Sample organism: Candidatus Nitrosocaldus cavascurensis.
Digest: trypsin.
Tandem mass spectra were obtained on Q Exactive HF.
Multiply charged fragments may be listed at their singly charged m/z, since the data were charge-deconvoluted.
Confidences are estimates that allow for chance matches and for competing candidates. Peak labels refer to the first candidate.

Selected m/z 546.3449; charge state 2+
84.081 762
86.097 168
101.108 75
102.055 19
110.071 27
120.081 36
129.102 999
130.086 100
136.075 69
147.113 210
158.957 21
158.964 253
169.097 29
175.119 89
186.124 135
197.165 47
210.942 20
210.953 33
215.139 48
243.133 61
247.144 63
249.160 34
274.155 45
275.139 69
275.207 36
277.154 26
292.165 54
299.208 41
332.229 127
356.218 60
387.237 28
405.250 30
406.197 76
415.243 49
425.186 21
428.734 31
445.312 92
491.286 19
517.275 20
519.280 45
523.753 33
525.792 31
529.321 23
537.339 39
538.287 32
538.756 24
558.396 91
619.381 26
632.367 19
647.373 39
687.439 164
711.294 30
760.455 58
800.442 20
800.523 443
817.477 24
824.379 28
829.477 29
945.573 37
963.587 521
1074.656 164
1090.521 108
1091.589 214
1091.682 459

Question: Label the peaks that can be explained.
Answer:
mz,ion
129.10,y1-H2O
84.08,K-NH3 immonium
963.59,y8
1091.68,precursor
800.52,y7
147.11,y1
86.10,L/I immonium
687.44,y6
332.23,y3
130.09,y1-NH3
445.31,y4
558.40,y5
406.20,internal YIE
101.11,a1
136.08,Y immonium
275.14,b2-NH3
356.22,internal IEI
760.46,b6
292.17,b2
519.28,internal YIEI
274.16,b2-H2O
299.21,internal IGK
537.34,precursor-H2O 2+
647.37,b5
945.57,b8
275.21,y2
405.25,b3
387.24,b3-H2O
619.38,a5
817.48,b7
102.06,E immonium

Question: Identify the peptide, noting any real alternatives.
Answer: {"KYIEIIGKK": "very strong"}

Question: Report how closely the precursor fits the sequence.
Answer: Against the calculated m/z of 546.3448, the error is +0.2 ppm.

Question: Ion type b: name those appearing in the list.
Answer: b2, b3, b5, b6, b7 and b8.